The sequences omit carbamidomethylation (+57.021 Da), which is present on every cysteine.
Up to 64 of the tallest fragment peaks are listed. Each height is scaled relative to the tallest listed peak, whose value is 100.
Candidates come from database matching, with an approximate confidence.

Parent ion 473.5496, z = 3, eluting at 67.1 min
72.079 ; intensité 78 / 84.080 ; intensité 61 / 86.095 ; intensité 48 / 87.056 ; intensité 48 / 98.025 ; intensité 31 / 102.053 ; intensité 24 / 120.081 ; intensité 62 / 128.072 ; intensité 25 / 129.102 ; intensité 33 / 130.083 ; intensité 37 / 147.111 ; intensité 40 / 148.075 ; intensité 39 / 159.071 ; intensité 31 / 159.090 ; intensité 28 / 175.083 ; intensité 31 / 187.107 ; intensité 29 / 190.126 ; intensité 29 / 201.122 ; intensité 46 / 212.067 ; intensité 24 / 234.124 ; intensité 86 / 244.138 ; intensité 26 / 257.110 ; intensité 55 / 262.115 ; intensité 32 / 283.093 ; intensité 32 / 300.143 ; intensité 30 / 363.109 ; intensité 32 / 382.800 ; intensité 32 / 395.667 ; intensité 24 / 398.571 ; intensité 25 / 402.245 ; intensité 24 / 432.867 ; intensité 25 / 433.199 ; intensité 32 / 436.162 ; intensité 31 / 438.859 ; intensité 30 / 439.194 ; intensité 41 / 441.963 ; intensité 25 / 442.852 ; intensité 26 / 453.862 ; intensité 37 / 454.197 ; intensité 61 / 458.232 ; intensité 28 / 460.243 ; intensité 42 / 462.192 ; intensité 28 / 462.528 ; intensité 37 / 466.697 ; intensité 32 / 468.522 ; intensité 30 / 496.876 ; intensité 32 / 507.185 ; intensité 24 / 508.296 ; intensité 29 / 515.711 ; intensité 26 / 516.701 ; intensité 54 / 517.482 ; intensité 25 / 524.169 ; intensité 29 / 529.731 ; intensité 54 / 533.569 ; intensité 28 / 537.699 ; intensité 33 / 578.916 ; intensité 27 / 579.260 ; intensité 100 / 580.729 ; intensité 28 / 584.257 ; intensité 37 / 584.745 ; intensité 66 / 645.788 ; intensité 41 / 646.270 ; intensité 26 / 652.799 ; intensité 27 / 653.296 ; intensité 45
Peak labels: no ion series assigned
Peptide call: no peptide assigned
Precursor neutral mass: 1417.627 Da

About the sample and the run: organism=Haloferax mediterranei ATCC 33500. Membrane pellet solubilised with Triton X-100, enriched by DEAE-Sepharose then Q-Sepharose; TCA precipitation, reduction, alkylation, trypsin in-solution digestion, C18 desalting; Agilent 1290 LC with AdvanceBio peptide mapping column, 6550 QTOF, positive ESI, Auto MS/MS top 20. Proteolysis was carried out with trypsin. Fragmentation mode: CID.